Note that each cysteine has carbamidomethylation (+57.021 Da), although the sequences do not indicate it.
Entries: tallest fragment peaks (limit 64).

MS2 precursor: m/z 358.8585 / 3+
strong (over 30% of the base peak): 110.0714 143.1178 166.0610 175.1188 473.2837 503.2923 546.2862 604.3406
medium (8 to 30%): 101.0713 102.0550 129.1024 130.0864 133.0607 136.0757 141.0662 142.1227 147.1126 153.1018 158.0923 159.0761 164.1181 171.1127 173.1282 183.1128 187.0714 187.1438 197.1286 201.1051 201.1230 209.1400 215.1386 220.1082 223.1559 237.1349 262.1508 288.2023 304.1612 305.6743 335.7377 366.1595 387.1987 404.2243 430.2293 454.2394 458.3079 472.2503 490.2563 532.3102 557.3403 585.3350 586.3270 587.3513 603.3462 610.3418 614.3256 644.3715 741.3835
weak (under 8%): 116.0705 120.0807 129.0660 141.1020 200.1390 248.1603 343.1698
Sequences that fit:
#1 VHPMHIGGAR [99%]
Modified residues: none; Molecular formula: C46H75N17O11S; Theoretical neutral mass: 1073.5553 Da; Precursor mass error: -1.5 ppm; Share of listed intensity explained: 25%; Bond coverage: 5 of 9; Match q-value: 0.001; Measured neutral mass: 1073.554 Da
Ions assigned: 175.1188 (y1), 473.2837 (y5), 610.3418 (y6), 305.6743 (y6^2), 741.3835 (y7), 237.1349 (b2), 158.0923 (y1-NH3), 343.1698 (y4-NH3), 209.1400 (a2), 366.1595 (internal-HPM), 110.0714 (imm(H))

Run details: Species sampled: Bacillus amyloliquefaciens. Shotgun proteomic profiling of the secreted proteins of the biocontrol strain Bacillus amyloliquefaciens Ba168 to identify antimicrobial proteins active against apple blue mold (Penicillium expansum). A single culture supernatant protein sample was analysed; no comparative groups. Conditions of this sample: strain: Ba168 (CGMCC 6462); material: culture supernatant proteins; medium: inorganic nitrogen medium (glucose, ammonium sulfate); time: 72 h; extract: ammonium sulfate precipitate, tryptic digest. Digestion of the proteins employed trypsin. Measurements were performed with Q Exactive as the instrument.